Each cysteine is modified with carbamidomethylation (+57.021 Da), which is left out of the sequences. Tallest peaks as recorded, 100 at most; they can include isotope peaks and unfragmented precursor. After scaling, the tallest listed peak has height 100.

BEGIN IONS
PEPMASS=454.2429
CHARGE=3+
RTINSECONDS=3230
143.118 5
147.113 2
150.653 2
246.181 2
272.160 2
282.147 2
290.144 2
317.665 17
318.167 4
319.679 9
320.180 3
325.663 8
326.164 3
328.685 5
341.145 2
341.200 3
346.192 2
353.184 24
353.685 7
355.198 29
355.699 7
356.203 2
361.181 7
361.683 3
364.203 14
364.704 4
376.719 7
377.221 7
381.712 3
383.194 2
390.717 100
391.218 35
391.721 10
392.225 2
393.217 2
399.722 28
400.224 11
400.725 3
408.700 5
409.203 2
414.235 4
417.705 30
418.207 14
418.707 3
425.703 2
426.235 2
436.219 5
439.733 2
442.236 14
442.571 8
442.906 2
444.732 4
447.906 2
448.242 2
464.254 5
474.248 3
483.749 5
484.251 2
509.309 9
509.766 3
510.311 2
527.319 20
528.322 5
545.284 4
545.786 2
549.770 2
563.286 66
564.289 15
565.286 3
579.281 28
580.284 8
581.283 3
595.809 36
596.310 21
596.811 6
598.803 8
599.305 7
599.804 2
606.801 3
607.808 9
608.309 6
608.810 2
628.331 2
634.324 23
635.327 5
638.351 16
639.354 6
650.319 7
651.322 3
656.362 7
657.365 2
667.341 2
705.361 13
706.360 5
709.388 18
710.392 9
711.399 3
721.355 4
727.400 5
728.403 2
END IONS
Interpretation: GLTAAIEAADAMVK
Probability: 0.99
Mods: none; Chemical formula: C58H101N15O20S; Precursor mass error: +0.1 ppm; Explained intensity: 49%; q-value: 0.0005; Measured neutral mass: 1359.707 Da; Residues whose order the peaks leave open: G1-L2, D10-A11
Ion assignments: 143.118 is a2, 147.113 is y1, 246.181 is y2, 272.160 is b3, 282.147 is y5++, 317.665 is y6++, 318.167 is y6++ 13C, 353.184 is y7++, 353.685 is y7++ 13C, 377.221 is y3, 408.700 is y8-H2O++, 409.203 is y8-H2O++ 13C, 414.235 is b5, 417.705 is y8++, 418.207 is y8++ 13C, 418.707 is y8++ 13C2, 448.242 is precursor-H2O+++, 474.248 is y9++, 509.309 is b6-H2O, 509.766 is y10++, 510.311 is b6-H2O 13C, 527.319 is b6, 528.322 is b6 13C, 545.284 is y11++, 545.786 is y11++ 13C, 563.286 is y5, 564.289 is y5 13C, 595.809 is y12++, 596.310 is y12++ 13C, 596.811 is y12++ 13C2, 634.324 is y6, 635.327 is y6 13C, 638.351 is b7-H2O, 639.354 is b7-H2O 13C, 656.362 is b7, 657.365 is b7 13C, 705.361 is y7, 706.360 is y7 13C, 709.388 is b8-H2O, 710.392 is b8-H2O 13C, 711.399 is b8-H2O 13C2, 727.400 is b8, 728.403 is b8 13C

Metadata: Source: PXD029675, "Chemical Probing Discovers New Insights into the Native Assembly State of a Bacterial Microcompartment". In terms of species, the sample is from Salmonella enterica subsp. enterica serovar Typhimurium str. LT2. Experimental condition: strain: LT2; treatment: DSSO cross-linker. Enzymatic digestion was performed using trypsin. Precursors were fragmented using CID; instrument: Orbitrap Fusion Lumos.